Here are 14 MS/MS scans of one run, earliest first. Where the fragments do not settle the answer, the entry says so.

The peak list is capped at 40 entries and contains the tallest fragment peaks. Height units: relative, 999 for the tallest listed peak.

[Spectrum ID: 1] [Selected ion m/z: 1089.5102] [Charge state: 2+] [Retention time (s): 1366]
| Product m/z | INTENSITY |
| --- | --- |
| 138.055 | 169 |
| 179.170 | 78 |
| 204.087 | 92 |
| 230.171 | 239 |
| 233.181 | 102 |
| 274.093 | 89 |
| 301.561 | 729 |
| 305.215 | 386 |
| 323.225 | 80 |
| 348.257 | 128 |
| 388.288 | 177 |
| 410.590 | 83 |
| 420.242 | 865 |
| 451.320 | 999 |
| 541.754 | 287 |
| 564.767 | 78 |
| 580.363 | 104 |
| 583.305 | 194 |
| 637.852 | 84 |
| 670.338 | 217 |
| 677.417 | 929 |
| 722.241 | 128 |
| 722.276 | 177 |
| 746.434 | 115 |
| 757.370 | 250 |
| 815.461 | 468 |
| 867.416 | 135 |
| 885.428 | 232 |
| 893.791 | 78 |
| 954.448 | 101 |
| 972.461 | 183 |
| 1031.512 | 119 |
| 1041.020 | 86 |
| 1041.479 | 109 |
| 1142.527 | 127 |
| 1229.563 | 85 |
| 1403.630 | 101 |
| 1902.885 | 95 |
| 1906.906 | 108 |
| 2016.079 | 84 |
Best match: (tmtpro)-DYSSQSSTSSS(ph)PEK(tmtpro) (75%); alternatively (tmtpro)-DYSSQSS(ph)TSSSPEK(tmtpro) (5%); alternatively another sequence or form (20%)
The fragments leave the site open.
Species: Mus musculus
Observed mass: 2177.006 Da
Peak identities, taking the likeliest candidate:
| m/z | ion |
|---|---|
| 305.22 | cleaved tag |
| 420.24 | b1 |
| 451.32 | y1 |
| 580.36 | y2 |
| 583.31 | b2 |
| 670.34 | b3 |
| 677.42 | y3 |
| 746.43 | y4-98 |
| 757.37 | b4 |
| 867.42 | b5-18 |
| 885.43 | b5 |
| 954.45 | b6-18 |
| 972.46 | b6 |
| 1041.48 | b7-18 |
| 1142.53 | b8-18 |
| 1229.56 | b9-18 |
| 1403.63 | b11-98 |

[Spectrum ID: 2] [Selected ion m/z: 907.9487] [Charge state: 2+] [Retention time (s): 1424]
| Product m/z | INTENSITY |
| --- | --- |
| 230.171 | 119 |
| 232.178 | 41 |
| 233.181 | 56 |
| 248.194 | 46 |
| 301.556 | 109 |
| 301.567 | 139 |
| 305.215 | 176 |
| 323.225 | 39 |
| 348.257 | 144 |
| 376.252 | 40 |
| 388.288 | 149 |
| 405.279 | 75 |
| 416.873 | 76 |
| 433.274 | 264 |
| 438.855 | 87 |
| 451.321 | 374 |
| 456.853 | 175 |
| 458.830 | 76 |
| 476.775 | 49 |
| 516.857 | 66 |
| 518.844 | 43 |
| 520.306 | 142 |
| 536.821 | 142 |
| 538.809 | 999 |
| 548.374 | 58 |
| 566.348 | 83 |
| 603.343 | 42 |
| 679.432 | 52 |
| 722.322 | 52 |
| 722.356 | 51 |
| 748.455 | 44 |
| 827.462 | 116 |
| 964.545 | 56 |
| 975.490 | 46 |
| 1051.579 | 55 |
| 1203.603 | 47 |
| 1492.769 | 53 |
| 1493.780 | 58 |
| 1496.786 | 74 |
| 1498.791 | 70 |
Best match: (tmtpro)-QSM(ox)SSQS(ph)LDK(tmtpro) (70%); alternatively (tmtpro)-QSM(ox)SS(ph)QSLDK(tmtpro) (15%); alternatively (tmtpro)-QSM(ox)S(ph)SQSLDK(tmtpro) (10%)
The fragments leave the site open.
Species: Mus musculus
Observed mass: 1813.883 Da
Peak identities, taking the likeliest candidate:
| m/z | ion |
|---|---|
| 305.22 | cleaved tag |
| 405.28 | a1 |
| 433.27 | b1 |
| 451.32 | y1 |
| 520.31 | b2 |
| 566.35 | y2 |
| 603.34 | b3-64 |
| 679.43 | y3 |
| 748.46 | y4-98 |

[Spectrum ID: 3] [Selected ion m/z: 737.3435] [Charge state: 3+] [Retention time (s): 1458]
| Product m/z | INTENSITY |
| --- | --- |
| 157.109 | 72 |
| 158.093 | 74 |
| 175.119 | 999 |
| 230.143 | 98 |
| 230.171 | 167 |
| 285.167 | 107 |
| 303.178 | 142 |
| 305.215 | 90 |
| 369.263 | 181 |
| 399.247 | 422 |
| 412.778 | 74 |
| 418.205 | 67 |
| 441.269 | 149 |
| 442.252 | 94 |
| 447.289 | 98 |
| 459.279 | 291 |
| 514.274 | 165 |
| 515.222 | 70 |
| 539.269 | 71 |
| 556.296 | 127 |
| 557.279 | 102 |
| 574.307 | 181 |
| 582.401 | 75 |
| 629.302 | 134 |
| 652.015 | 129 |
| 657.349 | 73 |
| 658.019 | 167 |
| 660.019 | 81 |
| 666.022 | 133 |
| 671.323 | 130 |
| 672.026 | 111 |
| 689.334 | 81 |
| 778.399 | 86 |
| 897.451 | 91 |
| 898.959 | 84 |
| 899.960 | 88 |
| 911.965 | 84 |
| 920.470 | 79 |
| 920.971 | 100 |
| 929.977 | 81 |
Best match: (tmtpro)-K(tmtpro)SS(ph)TS(ph)FDDDAGRR (50%); alternatively (tmtpro)-K(tmtpro)SS(ph)T(ph)SFDDDAGRR (30%); alternatively (tmtpro)-K(tmtpro)S(ph)STS(ph)FDDDAGRR (5%)
The fragments leave the site open.
Species: Mus musculus
Observed mass: 2209.009 Da
Peak identities, taking the likeliest candidate:
| m/z | ion |
|---|---|
| 157.11 | y1-18 |
| 158.09 | y1-17 |
| 175.12 | y1 |
| 230.14 | y4(2+) |
| 285.17 | int. AGR |
| 305.22 | cleaved tag |
| 369.26 | b1(2+) |
| 412.78 | b2(2+) |
| 441.27 | y4-18 |
| 442.25 | y4-17 |
| 447.29 | b3-98(2+) |
| 459.28 | y4 |
| 556.30 | y5-18 |
| 557.28 | y5-17 |
| 574.31 | y5 |
| 671.32 | y6-18 |
| 689.33 | y6 |

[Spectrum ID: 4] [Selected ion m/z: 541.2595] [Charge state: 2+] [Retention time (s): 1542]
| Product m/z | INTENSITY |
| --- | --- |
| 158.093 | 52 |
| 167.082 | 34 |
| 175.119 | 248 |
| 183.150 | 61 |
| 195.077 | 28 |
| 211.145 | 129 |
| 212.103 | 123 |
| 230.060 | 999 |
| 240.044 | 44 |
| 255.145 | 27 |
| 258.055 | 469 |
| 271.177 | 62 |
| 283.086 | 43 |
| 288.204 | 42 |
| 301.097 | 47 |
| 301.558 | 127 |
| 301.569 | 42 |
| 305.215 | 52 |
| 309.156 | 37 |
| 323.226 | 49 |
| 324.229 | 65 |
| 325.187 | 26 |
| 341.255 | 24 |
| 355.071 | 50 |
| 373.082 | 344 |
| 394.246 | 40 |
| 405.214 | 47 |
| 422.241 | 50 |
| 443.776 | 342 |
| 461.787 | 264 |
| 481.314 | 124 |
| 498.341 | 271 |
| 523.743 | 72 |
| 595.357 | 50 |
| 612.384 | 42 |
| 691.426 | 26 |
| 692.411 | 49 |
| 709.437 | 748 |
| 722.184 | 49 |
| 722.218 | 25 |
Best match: (ac)-MSS(ph)GVPLLR (35%); alternatively (ac)-MS(ph)SGVPLLR (10%); alternatively another sequence or form (55%)
The fragments leave the site open.
Observed mass: 1080.504 Da
Peak identities, taking the likeliest candidate:
| m/z | ion |
|---|---|
| 158.09 | y1-17 |
| 175.12 | y1 |
| 271.18 | y2-17 |
| 288.20 | y2 |
| 481.31 | y4-17 |
| 498.34 | y4 |

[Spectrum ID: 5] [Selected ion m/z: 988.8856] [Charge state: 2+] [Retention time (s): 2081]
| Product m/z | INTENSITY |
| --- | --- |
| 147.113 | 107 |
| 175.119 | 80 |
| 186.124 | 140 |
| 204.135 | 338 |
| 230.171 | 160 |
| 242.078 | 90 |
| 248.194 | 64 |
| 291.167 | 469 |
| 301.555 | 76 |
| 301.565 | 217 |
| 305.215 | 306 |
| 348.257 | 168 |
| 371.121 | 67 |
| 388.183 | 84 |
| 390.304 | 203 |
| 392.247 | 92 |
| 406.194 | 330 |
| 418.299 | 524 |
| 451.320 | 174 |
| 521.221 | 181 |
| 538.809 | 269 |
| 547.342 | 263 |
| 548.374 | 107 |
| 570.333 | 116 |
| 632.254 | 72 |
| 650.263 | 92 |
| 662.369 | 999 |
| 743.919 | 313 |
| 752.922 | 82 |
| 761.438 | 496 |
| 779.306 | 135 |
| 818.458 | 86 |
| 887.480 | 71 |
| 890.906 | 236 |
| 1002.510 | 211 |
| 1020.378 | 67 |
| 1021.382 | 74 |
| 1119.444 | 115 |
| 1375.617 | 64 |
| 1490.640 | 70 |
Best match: unassigned
Observed mass: 1975.757 Da

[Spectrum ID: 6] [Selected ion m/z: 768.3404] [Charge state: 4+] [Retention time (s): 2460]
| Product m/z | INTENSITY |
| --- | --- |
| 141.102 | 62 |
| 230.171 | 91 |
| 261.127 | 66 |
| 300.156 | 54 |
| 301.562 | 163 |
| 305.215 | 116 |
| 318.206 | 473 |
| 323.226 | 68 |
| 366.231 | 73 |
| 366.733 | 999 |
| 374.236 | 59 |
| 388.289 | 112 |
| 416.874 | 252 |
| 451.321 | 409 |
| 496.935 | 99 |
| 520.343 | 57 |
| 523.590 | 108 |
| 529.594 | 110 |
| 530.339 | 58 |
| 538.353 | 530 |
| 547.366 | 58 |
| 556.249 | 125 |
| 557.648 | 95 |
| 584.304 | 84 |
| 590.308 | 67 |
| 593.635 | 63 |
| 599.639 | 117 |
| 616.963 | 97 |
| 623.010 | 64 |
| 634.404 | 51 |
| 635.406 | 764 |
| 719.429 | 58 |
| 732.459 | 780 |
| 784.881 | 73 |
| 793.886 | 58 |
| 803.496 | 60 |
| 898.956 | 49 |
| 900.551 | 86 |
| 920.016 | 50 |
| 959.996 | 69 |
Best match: unknown
Observed mass: 3069.332 Da

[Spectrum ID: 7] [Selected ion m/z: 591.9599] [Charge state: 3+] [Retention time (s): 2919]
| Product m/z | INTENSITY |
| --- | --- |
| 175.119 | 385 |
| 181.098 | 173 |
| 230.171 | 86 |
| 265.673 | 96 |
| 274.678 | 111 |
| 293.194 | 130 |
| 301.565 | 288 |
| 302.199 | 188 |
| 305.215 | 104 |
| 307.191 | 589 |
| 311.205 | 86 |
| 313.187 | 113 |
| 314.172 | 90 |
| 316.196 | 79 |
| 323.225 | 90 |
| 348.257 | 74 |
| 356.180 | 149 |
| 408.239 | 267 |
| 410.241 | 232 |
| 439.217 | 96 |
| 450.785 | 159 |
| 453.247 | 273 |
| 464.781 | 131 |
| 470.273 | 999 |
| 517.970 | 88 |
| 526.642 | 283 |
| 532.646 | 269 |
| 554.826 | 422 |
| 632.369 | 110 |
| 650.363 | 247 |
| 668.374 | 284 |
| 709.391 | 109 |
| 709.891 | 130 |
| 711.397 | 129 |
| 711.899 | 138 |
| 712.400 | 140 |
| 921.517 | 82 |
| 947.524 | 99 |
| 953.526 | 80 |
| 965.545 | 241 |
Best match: (tmtpro)-SRT(ph)PSLPT(ph)PPTR (45%); alternatively (tmtpro)-S(ph)RTPSLPT(ph)PPTR (35%); alternatively (tmtpro)-S(ph)RT(ph)PSLPTPPTR (10%)
The fragments leave the site open.
Species: Mus musculus
Observed mass: 1772.858 Da
Peak identities, taking the likeliest candidate:
| m/z | ion |
|---|---|
| 175.12 | y1 |
| 265.67 | b2-18(2+) |
| 274.68 | b2(2+) |
| 305.22 | cleaved tag |
| 316.20 | b3-98(2+) |
| 356.18 | b3-18(2+) |
| 408.24 | b5-98(2+) |
| 453.25 | y4-17 |
| 464.78 | b6-98(2+) |
| 470.27 | y4 |
| 650.36 | y6-98 |
| 947.52 | y9-98 |

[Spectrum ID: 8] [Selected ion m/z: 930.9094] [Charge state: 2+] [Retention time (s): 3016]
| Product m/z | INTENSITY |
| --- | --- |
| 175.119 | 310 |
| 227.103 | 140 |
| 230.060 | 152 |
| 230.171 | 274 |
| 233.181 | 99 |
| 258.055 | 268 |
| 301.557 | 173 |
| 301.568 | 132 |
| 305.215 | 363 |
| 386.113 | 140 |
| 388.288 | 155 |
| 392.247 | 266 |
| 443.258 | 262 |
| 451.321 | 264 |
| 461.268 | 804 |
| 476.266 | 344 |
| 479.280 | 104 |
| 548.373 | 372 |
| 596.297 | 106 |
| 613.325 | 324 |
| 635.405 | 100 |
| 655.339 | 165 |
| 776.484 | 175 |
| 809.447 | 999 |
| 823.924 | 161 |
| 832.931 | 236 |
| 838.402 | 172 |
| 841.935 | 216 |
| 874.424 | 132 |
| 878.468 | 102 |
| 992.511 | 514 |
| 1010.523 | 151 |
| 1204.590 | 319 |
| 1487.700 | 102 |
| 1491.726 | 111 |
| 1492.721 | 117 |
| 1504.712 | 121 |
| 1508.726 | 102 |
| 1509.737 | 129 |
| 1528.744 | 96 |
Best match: (tmtpro)-SS(ph)PDNS(ph)PVHGMLR (99%)
Formula: C65[13C]7H120N20[15N]2O29P2S
Precursor mass error: +4.3 ppm
Species: Mus musculus
Observed mass: 1859.804 Da
Order not fixed by the main ion series: S2-S6, P7-V8, G10-L12
Peak identities:
| m/z | ion |
|---|---|
| 175.12 | y1 |
| 305.22 | cleaved tag |
| 392.25 | b1 |
| 461.27 | b2-98 |
| 476.27 | y4 |
| 596.30 | y5-17 |
| 613.33 | y5 |
| 809.45 | y7 |
| 878.47 | y8-98 |
| 992.51 | y9-98 |
| 1204.59 | y11-98 |

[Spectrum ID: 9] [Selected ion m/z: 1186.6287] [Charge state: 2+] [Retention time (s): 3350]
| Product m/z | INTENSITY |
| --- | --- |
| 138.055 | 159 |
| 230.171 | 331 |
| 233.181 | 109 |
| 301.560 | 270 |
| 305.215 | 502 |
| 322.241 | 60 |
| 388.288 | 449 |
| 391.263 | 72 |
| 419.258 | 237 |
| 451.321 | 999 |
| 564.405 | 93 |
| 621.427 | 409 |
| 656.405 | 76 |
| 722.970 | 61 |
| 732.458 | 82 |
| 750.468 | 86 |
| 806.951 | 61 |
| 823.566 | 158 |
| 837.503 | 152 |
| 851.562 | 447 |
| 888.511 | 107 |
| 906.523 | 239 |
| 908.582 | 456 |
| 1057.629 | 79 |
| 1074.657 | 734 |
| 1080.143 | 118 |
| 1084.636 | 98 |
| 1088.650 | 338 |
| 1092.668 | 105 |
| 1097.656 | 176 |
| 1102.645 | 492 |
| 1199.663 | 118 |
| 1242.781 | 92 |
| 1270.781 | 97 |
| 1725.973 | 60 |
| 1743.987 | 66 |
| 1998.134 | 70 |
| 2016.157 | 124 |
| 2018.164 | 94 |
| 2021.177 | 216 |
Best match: (tmtpro)-NK(tmtpro)GPS(ph)PVS(ph)SEGIK(tmtpro) (95%)
Formula: C79[13C]21H171N19[15N]6O35P2
Precursor mass error: +2.4 ppm
Species: Mus musculus
Observed mass: 2371.243 Da
Order not fixed by the main ion series: P4-S8
Peak identities:
| m/z | ion |
|---|---|
| 305.22 | cleaved tag |
| 391.26 | a1 |
| 419.26 | b1 |
| 451.32 | y1 |
| 564.41 | y2 |
| 621.43 | y3 |
| 732.46 | y4-18 |
| 750.47 | y4 |
| 823.57 | a2 |
| 837.50 | y5 |
| 851.56 | b2 |
| 906.52 | y6-98 |
| 908.58 | b3 |
| 1074.66 | b5-98 |
| 1102.65 | y8-98 |
| 1270.78 | b7-98 |

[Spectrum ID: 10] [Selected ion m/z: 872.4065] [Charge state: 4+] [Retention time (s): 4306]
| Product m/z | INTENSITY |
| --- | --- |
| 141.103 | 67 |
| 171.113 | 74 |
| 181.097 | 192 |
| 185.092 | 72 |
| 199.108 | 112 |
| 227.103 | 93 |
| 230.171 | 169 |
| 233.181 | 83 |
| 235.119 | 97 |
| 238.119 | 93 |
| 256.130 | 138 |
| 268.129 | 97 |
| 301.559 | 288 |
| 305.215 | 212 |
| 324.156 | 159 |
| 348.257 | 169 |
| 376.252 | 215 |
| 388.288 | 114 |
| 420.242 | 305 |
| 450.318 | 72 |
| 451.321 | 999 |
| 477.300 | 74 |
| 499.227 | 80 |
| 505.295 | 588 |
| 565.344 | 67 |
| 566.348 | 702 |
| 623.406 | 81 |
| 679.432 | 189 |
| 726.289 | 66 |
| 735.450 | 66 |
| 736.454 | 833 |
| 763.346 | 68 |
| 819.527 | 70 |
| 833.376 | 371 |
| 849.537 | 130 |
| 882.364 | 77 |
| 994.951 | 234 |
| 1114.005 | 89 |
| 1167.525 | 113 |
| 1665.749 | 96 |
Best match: (tmtpro)-AEPHS(ph)EDDSRDAS(ph)PPEPASPTIGLDK(tmtpro) (65%); alternatively (tmtpro)-AEPHSEDDS(ph)RDAS(ph)PPEPASPTIGLDK(tmtpro) (20%); alternatively another sequence or form (15%)
The fragments leave the site open.
Species: Mus musculus
Observed mass: 3485.597 Da
Peak identities, taking the likeliest candidate:
| m/z | ion |
|---|---|
| 171.11 | int. IG |
| 181.10 | int. PT-18 |
| 185.09 | int. SP |
| 199.11 | int. PT |
| 227.10 | int. EP |
| 235.12 | int. PH |
| 238.12 | int. PAS-18 |
| 256.13 | int. PAS |
| 305.22 | cleaved tag |
| 324.16 | int. PPE |
| 348.26 | a1 |
| 376.25 | b1 |
| 451.32 | y1 |
| 477.30 | a2 |
| 505.30 | b2 |
| 566.35 | y2 |
| 679.43 | y3 |
| 736.45 | y4 |
| 763.35 | b11-98(2+) |
| 849.54 | y5 |
| 882.36 | b13-98(2+) |
| 1167.53 | b8-98 |

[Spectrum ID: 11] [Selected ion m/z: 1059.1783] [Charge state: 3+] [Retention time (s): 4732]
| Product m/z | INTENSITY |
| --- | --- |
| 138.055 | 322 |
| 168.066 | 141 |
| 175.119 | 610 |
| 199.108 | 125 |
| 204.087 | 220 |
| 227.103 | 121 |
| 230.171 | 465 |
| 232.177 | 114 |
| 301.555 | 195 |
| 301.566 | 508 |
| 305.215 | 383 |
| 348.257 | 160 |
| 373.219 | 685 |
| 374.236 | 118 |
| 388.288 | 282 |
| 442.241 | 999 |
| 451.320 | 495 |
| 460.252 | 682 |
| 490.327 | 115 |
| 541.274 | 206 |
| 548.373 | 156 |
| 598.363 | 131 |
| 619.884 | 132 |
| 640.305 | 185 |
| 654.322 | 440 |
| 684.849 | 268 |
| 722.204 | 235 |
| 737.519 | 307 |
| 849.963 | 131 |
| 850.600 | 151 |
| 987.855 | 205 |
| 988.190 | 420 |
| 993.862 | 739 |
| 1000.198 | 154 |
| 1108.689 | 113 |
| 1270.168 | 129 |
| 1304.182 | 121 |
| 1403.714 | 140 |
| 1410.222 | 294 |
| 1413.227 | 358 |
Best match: (tmtpro)-K(tmtpro)LEESAS(ph)FESLSPSSRPDS(ph)PTR (55%); alternatively (tmtpro)-K(tmtpro)LEESASFES(ph)LSPSSRPDS(ph)PTR (15%); alternatively (tmtpro)-K(tmtpro)LEES(ph)ASFESLSPSSRPDS(ph)PTR (10%); alternatively (tmtpro)-K(tmtpro)LEESASFESLS(ph)PSSRPDS(ph)PTR (10%)
The fragments leave the site open.
Species: Mus musculus
Observed mass: 3174.513 Da
Peak identities, taking the likeliest candidate:
| m/z | ion |
|---|---|
| 175.12 | y1 |
| 305.22 | cleaved tag |
| 373.22 | y3 |
| 442.24 | y4-98 |
| 490.33 | b3(2+) |
| 541.27 | y10-98(2+) |
| 598.36 | b5(2+) |
| 640.31 | int. PSSRPD |
| 654.32 | y6-98 |
| 684.85 | y13-98(2+) |
| 737.52 | b1 |
| 849.96 | b10-98(2+) |
| 850.60 | b2 |
| 1108.69 | b4 |

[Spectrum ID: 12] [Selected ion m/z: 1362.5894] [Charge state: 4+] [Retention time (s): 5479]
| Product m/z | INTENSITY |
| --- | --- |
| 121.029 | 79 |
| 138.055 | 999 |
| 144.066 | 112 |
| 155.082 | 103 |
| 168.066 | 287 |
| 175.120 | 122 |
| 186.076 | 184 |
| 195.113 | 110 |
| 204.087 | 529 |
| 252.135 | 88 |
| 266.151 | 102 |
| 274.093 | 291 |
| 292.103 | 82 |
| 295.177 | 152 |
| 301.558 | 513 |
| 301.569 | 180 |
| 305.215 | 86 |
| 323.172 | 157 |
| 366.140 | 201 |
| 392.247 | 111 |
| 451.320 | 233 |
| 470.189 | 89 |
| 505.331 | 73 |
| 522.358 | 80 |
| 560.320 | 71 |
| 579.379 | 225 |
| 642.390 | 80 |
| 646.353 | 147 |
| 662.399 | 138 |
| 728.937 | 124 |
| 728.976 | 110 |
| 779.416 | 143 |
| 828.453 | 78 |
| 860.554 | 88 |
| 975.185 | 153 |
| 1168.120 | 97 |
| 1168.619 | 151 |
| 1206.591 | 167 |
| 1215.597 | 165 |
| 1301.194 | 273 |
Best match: no reliable match
Observed mass: 5446.328 Da

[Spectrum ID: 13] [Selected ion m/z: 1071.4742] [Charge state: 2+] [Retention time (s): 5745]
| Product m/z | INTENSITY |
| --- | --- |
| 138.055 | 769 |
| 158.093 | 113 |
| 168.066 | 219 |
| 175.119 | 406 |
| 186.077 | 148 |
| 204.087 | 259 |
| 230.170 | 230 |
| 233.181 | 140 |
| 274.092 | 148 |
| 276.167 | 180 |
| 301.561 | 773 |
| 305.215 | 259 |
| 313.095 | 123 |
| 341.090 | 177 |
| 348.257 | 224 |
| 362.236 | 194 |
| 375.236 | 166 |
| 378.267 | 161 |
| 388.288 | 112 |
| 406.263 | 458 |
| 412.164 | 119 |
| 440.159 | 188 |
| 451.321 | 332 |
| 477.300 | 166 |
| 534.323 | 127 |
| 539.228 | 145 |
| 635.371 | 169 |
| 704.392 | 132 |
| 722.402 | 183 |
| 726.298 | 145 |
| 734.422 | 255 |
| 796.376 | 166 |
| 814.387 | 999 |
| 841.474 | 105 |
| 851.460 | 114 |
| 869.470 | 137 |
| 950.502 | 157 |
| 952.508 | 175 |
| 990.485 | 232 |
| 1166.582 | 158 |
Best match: (tmtpro)-TAGTSFM(ox)MT(ph)PY(ph)VVTR (50%); alternatively (tmtpro)-TAGTSFMM(ox)T(ph)PY(ph)VVTR (45%)
The fragments leave the site open.
Observed mass: 2140.934 Da
Peak identities, taking the likeliest candidate:
| m/z | ion |
|---|---|
| 158.09 | y1-17 |
| 175.12 | y1 |
| 276.17 | y2 |
| 305.22 | cleaved tag |
| 375.24 | y3 |
| 378.27 | a1 |
| 406.26 | b1 |
| 440.16 | int. PY(ph)V |
| 477.30 | b2 |
| 534.32 | b3 |
| 539.23 | int. PY(ph)VV |
| 635.37 | b4 |
| 704.39 | b5-18 |
| 722.40 | b5 |
| 796.38 | y6-18 |
| 814.39 | y6 |
| 841.47 | a6 |
| 851.46 | b6-18 |
| 869.47 | b6 |
| 952.51 | b7-64 |

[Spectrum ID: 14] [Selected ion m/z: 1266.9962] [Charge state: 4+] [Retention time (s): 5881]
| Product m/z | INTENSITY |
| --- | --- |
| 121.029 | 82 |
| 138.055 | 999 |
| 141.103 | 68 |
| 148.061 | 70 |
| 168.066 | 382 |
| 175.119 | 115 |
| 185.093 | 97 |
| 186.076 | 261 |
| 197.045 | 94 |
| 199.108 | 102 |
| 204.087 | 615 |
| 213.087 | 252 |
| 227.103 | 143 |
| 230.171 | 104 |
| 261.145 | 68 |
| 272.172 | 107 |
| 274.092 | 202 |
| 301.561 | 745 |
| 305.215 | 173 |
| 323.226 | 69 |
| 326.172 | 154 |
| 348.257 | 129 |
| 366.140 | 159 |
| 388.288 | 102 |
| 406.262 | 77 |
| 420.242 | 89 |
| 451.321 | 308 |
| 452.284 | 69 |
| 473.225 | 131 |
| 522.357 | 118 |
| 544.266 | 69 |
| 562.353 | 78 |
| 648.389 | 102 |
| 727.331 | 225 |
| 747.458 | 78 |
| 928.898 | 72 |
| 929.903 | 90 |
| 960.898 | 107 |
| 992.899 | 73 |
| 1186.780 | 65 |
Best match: unknown
Observed mass: 5063.956 Da

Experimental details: Organism(s): Mus musculus. Brains lysed, digested, labeled with 16 TMT tags and pooled; basic pH RP fractionation, 95% phosphopeptide enrichment and 5% whole proteome; nano-LC 2.5 h (proteome) or 4 h (phospho) gradient on Q Exactive HF. Sample conditions: material: brain. Protein cleavage by trypsin. The mass spectrometer used was Q Exactive HF, with HCD as the fragmentation method.